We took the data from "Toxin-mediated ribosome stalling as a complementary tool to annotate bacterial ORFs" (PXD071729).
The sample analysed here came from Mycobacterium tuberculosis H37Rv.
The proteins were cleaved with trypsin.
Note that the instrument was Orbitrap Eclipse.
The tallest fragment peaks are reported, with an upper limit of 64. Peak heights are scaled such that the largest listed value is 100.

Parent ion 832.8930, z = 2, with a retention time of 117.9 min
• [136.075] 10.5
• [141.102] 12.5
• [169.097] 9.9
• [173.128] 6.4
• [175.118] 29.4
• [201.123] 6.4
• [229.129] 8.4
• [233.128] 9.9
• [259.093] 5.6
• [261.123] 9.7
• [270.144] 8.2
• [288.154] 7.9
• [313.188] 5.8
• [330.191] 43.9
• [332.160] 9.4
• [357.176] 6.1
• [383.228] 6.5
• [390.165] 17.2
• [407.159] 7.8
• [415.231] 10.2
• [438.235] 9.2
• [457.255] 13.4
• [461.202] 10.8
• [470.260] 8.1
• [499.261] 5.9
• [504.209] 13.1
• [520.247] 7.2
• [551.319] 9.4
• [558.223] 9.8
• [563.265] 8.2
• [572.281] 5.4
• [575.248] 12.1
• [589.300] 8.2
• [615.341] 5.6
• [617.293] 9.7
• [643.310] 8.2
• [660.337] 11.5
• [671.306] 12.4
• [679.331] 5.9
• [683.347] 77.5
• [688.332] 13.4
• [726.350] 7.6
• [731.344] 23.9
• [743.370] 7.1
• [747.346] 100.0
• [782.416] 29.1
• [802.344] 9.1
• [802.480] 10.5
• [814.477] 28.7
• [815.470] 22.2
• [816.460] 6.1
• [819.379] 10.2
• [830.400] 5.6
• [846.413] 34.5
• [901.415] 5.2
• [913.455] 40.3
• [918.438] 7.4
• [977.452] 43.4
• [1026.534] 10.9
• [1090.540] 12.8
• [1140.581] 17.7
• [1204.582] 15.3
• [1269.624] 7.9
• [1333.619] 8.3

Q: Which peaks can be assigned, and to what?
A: [(175.118, "y(1)"), (563.265, "y(5)"), (747.346, "y(7)"), (846.413, "y(8)"), (977.452, "y(9)"), (1090.540, "y(10)"), (1204.582, "y(11)"), (1333.619, "y(12)"), (169.097, "b(2)"), (332.160, "b(3)"), (461.202, "b(4)"), (575.248, "b(5)"), (688.332, "b(6)"), (819.379, "b(7)"), (918.438, "b(8)"), (499.261, "y(5)-CH4SO"), (683.347, "y(7)-CH4SO"), (782.416, "y(8)-CH4SO"), (913.455, "y(9)-CH4SO"), (1026.534, "y(10)-CH4SO"), (1140.581, "y(11)-CH4SO"), (1269.624, "y(12)-CH4SO"), (558.223, "b(5)-NH3"), (671.306, "b(6)-NH3"), (802.344, "b(7)-NH3"), (901.415, "b(8)-NH3"), (141.102, "a(2)"), (660.337, "a(6)"), (233.128, "internal PY-CO"), (261.123, "internal PY"), (357.176, "internal ENL"), (390.165, "internal PYE"), (504.209, "internal PYEN"), (617.293, "internal PYENL"), (136.075, "imm Y")]

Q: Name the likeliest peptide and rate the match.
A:
1) APYENLMVPSPSM(+15.99)GR (99%)

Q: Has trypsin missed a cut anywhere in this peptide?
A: Zero missed sites.

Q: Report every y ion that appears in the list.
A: y1, y5, y7, y8, y9, y10, y11 and y12.

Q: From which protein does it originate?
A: MPT51/MPB51 antigen (mpt51, P9WQN7), residues 34 to 48.